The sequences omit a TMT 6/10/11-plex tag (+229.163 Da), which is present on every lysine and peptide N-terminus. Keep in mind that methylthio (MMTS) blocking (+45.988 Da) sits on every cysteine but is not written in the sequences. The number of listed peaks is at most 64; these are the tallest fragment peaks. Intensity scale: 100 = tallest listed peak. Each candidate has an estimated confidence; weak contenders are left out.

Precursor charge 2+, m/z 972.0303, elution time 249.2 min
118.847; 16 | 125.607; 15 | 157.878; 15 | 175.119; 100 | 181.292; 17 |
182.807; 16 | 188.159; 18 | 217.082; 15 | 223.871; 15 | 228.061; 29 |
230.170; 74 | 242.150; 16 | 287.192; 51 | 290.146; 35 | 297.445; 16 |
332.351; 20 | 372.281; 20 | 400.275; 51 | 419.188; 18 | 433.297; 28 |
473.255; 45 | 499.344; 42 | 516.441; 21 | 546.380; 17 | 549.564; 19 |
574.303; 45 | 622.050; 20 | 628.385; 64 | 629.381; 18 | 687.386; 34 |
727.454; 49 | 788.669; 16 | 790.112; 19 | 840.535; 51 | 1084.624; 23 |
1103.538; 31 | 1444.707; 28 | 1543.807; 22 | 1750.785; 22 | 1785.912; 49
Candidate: GLVEVIIQNLSEEDR (confidence 0.90)
Modifications: only the fixed ones; Chemical formula: C81[13C]4H144N21[15N]O29; Error: -5.8 ppm; Bond coverage: 9 of 14; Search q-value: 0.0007; Precursor neutral mass: 1942.046 Da; Order taken from the database: I7-E12
Annotation:
mz,ion
175.119,y1
217.082,int SE
230.170,intact tag
242.150,int IQ
287.192,b1
290.146,y2
372.281,a2
400.275,b2
419.188,y3
499.344,b3
628.385,b4
727.454,b5
840.535,b6
1103.538,y9
1543.807,y13

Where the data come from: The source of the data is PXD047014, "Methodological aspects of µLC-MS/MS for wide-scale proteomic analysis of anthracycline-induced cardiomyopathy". Source organism: Oryctolagus cuniculus. Sample details: strain: New Zealand White; material: left ventricular myocardium; tmt channels: daunorubicin-treated and saline control, 3 animals each. Digested with trypsin. Data were collected with HCD fragmentation on Q Exactive.